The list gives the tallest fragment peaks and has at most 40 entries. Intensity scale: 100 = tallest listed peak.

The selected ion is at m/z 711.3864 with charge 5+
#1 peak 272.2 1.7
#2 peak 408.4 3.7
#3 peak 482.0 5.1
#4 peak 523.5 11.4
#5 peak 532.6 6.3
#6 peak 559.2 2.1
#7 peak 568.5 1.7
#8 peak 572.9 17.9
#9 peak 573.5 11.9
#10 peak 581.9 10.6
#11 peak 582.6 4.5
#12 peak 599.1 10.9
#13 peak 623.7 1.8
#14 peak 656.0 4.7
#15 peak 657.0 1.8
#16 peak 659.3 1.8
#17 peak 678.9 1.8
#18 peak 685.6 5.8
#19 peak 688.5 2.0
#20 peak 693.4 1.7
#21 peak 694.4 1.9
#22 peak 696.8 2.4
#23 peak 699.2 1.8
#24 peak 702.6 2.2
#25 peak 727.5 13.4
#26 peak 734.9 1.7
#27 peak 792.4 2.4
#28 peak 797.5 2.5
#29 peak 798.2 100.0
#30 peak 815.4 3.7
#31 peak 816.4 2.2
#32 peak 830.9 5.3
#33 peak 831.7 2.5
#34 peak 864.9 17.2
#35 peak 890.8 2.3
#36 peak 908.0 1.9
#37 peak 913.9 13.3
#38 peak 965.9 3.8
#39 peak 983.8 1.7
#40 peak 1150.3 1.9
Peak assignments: {"b8²⁺": 408.4, "b9²⁺": 482.0, "b10²⁺": 532.6, "b11-H2O²⁺": 572.9, "b11²⁺": 581.9, "y19³⁺": 656.0, "b8-H2O": 797.5, "y23³⁺": 798.2, "y24³⁺": 830.9, "y25³⁺": 864.9, "y17²⁺": 890.8, "y26³⁺": 913.9}
Peptide call: DGHHIVGVFTVPDVN(+0.98)GKPDPLALAAAKDNIPVFK, very low; or DGHHIVGVFTVPDVNGKPDPLALAAAKDN(+0.98)IPVFK, very low; or DGHHIVGVFTVPDVNGKPDPLALAAAKDNIPVFK with an M+1 precursor, very low

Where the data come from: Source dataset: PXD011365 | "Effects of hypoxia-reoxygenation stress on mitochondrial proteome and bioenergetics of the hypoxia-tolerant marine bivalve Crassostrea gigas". organism=Magallana gigas. Conditions of this sample: material: gill mitochondria. Protein digestion was performed with trypsin. Note that fragmentation was by CID. Fragment m/z values are accurate only to about 0.5.